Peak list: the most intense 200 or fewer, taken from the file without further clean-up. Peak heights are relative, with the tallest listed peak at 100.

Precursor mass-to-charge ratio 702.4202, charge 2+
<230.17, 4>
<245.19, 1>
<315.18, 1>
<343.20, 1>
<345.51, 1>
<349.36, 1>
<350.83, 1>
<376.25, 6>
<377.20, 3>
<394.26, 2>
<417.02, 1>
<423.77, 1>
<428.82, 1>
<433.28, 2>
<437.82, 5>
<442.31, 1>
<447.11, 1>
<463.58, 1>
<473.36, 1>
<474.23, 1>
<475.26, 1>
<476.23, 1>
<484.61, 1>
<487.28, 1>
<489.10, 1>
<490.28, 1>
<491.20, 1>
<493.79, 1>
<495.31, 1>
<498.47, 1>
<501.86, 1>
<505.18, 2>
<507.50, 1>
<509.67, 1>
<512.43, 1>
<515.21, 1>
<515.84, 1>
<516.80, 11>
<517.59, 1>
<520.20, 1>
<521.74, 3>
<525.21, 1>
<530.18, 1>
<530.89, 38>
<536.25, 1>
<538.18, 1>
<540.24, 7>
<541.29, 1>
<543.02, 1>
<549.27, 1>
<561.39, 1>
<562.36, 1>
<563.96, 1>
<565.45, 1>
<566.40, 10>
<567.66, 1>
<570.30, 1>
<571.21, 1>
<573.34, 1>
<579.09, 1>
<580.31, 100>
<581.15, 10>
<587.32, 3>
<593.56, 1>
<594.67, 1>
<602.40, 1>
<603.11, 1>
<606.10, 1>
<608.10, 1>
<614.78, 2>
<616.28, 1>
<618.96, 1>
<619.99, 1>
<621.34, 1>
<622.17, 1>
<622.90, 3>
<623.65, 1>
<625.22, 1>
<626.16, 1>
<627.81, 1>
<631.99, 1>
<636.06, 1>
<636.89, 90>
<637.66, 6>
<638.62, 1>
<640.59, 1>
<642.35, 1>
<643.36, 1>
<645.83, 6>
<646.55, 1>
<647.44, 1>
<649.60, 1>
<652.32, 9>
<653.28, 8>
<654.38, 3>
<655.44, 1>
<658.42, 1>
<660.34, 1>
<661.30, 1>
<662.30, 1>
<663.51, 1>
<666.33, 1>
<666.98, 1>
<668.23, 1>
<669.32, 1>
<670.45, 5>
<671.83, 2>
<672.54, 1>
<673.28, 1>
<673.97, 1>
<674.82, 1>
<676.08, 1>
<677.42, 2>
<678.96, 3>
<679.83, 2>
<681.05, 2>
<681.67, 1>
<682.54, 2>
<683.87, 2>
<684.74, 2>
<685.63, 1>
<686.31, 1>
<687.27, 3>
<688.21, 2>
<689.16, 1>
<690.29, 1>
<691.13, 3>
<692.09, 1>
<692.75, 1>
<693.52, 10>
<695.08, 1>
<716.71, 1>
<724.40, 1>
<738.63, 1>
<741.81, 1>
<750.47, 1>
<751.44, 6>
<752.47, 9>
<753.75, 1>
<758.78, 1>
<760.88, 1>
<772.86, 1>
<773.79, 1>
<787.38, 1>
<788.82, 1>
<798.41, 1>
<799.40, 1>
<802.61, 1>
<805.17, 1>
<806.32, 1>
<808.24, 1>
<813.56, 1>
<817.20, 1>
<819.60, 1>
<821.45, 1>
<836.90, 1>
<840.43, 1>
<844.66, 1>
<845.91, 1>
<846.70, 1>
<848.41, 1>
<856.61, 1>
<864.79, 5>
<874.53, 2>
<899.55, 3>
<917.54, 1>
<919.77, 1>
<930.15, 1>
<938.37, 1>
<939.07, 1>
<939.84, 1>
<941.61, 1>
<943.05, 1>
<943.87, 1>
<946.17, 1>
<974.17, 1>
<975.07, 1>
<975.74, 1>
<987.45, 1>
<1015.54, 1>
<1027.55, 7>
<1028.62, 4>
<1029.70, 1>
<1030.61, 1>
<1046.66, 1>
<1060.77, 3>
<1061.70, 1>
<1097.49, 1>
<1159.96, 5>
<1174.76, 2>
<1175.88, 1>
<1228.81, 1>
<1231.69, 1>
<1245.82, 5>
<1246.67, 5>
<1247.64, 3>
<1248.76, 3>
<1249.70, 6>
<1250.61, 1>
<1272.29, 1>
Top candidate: [+229.1629]-FYLVFEK[+229.1629]
Certainty: 0.90
Other contenders: none
Formula: C65[13C]8H108N10[15N]2O15 | Calculated monoisotopic mass: 1402.8266 Da | Intensity explained: 11% | Neutral mass: 1402.826 Da
Peak labels: 693.52 precursor-H2O++, 652.32 y3+, 752.47 b4+, 540.24 b2+, 1027.55 y6+, 751.44 y4+, 376.25 y1+, 377.20 b1+, 899.55 b5+, 541.29 b2+ 13C

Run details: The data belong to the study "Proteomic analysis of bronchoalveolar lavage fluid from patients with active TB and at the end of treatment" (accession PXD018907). The sample originates from Homo sapiens. Conditions of this sample: material: bronchoalveolar lavage fluid supernatant; mixed groups: active TB pretreatment and end of treatment in one TMT set; extract: albumin and IgG depleted, C18 StageTip fractionated peptides; fraction: fraction 9. Digest: trypsin. Spectra from Orbitrap Fusion Lumos, fragmentation method CID. Fragment m/z values are accurate only to about 0.5.